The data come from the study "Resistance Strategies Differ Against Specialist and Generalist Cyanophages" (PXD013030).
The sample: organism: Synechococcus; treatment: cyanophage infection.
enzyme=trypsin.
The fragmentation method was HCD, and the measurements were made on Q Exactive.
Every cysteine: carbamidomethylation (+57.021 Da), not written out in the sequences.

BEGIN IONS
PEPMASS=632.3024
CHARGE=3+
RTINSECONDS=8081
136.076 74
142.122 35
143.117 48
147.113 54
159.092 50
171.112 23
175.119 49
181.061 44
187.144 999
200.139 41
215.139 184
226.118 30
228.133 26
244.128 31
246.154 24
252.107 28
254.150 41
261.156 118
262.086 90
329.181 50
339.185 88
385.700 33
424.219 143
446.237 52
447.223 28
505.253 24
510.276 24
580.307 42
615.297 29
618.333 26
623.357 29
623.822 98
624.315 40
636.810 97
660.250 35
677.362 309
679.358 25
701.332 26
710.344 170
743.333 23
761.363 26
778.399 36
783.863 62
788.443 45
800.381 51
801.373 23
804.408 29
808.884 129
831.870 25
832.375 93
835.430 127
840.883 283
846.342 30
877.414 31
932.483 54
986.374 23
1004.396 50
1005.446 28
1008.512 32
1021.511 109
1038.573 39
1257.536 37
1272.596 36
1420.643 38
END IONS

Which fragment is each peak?
147.113 y1 | 261.156 y2 | 424.219 y3 | 580.307 y5 | 677.362 y6 | 339.185 y6++ | 835.430 y8 | 1021.511 y9 | 636.810 y12++ | 710.344 y13++ | 783.863 y14++ | 840.883 y15++ | 215.139 b2 | 329.181 b3 | 244.128 y2-NH3 | 808.884 y15-CH4SO++ | 831.870 y15-H2O++ | 832.375 y15-NH3++ | 187.144 a2 | 200.139 LN-CO internal | 228.133 LN internal | 252.107 GGH internal | 254.150 PGV internal | 262.086 NM[+15.9949] internal | 136.076 Y immonium | 159.092 W immonium

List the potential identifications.
TLNM[+15.9949]FGGHWGTPGVYNK
P(correct): 99%
Not ruled out: nothing close

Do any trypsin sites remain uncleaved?
None were missed.

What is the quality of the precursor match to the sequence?
Theory gives m/z 632.3017; the error is then +1.1 ppm.

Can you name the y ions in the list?
y1, y2, y3, y5, y6, y8, y9, y12, y13, y14 and y15.

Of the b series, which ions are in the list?
b2 and b3.